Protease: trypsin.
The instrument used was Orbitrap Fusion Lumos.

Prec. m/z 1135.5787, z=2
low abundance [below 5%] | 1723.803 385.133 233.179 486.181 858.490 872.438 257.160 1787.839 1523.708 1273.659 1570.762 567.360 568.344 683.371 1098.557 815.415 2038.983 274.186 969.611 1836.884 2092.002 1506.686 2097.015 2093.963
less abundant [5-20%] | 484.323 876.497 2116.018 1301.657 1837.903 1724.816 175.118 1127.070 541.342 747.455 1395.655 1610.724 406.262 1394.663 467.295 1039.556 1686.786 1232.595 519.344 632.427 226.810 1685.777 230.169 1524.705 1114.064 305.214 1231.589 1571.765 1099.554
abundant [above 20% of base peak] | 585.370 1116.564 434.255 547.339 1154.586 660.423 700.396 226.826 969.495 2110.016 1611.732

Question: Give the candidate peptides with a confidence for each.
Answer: [TMTpro]-ELLSQ[Deamidated]YDFPGDDTPIVR
Match probability: 99%

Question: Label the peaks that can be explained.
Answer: 175.118 (y1) | 257.160 (y2-17) | 274.186 (y2) | 305.214 (cleaved tag) | 385.133 (internal-PGDD) | 406.262 (a1) | 434.255 (b1) | 467.295 (y4-17) | 484.323 (y4) | 486.181 (internal-PGDDT) | 519.344 (a2) | 547.339 (b2) | 567.360 (y5-18) | 568.344 (y5-17) | 585.370 (y5) | 632.427 (a3) | 660.423 (b3) | 683.371 (y6-17) | 700.396 (y6) | 747.455 (b4) | 815.415 (y7) | 858.490 (b5-18) | 872.438 (y8) | 876.497 (b5) | 969.495 (y9) | 1039.556 (b6) | 1098.557 (y10-18) | 1116.564 (y10) | 1127.070 (prec-17(2+)) | 1154.586 (b7) | 1231.589 (y11) | 1232.595 (y11+i) | 1273.659 (a8) | 1301.657 (b8) | 1394.663 (y12) | 1395.655 (y12+i) | 1506.686 (y13-17) | 1523.708 (y13) | 1524.705 (y13+i) | 1570.762 (b11) | 1571.765 (b11+i) | 1610.724 (y14) | 1685.777 (b12) | 1686.786 (b12+i) | 1723.803 (y15) | 1836.884 (y16)

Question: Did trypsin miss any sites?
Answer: The peptide contains none.

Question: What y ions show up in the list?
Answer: y1, y2, y4, y5, y6, y7, y8, y9, y10, y11, y12, y13, y14, y15 and y16.

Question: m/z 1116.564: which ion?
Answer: The signal at m/z 1116.564 corresponds to y10, namely the last 10 residues (FPGDDTPIVR), charge 1+.